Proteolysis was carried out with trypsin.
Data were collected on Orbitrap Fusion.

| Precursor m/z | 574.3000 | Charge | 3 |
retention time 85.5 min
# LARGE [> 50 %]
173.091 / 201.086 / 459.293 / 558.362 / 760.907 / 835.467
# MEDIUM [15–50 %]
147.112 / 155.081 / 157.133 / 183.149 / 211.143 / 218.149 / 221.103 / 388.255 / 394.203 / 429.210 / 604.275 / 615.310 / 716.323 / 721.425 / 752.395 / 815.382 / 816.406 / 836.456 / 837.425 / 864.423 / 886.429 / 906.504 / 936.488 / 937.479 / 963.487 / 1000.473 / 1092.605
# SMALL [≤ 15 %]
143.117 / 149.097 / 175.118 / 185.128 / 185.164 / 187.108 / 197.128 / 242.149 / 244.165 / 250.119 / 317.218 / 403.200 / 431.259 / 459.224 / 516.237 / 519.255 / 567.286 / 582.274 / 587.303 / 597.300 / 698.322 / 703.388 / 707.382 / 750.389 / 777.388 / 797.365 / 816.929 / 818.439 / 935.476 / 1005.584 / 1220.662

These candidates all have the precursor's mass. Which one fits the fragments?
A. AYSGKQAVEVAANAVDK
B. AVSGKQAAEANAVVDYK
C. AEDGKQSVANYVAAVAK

Best fit: C
How many b and y ions match? 1 for A, 1 for B and 20 for C.

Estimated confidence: 99%
Annotation: 147.112 (y1), 173.091 (a2), 187.108 (int SV), 201.086 (b2), 218.149 (y2), 242.149 (int VAA), 317.218 (y3), 388.255 (y4), 429.210 (int DGKQ), 459.293 (y5), 558.362 (y6), 582.274 (b11^2), 703.388 (y14^2), 716.323 (b7), 721.425 (y7), 752.395 (y15-NH3^2), 760.907 (y15^2), 815.382 (b8), 818.439 (y8-NH3), 835.467 (y8), 886.429 (b9), 906.504 (y9), 1000.473 (b10), 1005.584 (y10), 1092.605 (y11), 1220.662 (y12)